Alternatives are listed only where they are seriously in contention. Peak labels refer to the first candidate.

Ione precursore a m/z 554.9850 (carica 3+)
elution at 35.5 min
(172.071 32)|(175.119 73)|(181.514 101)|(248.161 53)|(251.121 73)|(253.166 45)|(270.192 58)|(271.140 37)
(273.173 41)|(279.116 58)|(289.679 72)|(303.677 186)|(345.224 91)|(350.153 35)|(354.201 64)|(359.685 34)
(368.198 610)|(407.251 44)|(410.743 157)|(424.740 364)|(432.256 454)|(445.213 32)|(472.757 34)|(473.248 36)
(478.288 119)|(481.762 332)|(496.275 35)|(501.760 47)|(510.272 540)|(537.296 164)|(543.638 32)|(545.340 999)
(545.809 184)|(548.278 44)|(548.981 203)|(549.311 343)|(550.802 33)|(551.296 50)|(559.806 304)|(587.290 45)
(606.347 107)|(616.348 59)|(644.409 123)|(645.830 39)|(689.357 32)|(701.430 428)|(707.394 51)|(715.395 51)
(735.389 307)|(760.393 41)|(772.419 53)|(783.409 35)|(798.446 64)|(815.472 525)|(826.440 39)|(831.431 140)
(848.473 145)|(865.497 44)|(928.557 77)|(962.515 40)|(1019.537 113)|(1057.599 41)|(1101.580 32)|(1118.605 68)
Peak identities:
y1+ +R 175.119
y3+ +GI 345.224
y4+ +S 432.256
y5+ +I 545.340
y5++ 273.173
y6+ +V 644.409
y7+ +G 701.430
y8+ +N 815.472
y9+ +L 928.557
y10+ +E 1057.599
b2+ +LR 270.192
b3+ +H 407.251
b4+ +A 478.288
b5+ +Q 606.347
b5++ 303.677
b6+ +E 735.389
b6++ 368.198
b7+ +L 848.473
b7++ 424.740
b8+ +N 962.515
b8++ 481.762
b9+ +G 1019.537
b9++ 510.272
b10+ +V 1118.605
b10++ 559.806
b11++ +I 616.348
y8-NH3+ 798.446
b2-NH3+ 253.166
b6-NH3++ 359.685
b8-H2O++ 472.757
b8-NH3++ 473.248
b9-NH3++ 501.760
b10-NH3+ 1101.580
b10-H2O++ 550.802
b10-NH3++ 551.296
a6+ 707.394
precursor-H2O+++ 548.981
precursor-NH3+++ 549.311
NG internal 172.071
NGV internal 271.140
Candidates, best first:
  LRHAQELNGVISGIR: high, 99%
Modified residues: none
Formula: C71H123N25O21
Mass error: +0.4 ppm
Backbone bonds with an ion: 12 of 14
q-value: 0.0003
Species: Chlamydomonas reinhardtii
Measured neutral mass: 1661.933 Da
Order not shown by the fragments: L1-R2, G13-I14

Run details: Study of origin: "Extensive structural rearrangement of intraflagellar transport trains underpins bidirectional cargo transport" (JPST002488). Species: Chlamydomonas reinhardtii. The peptides result from digestion with trypsin. Measured on Orbitrap Eclipse.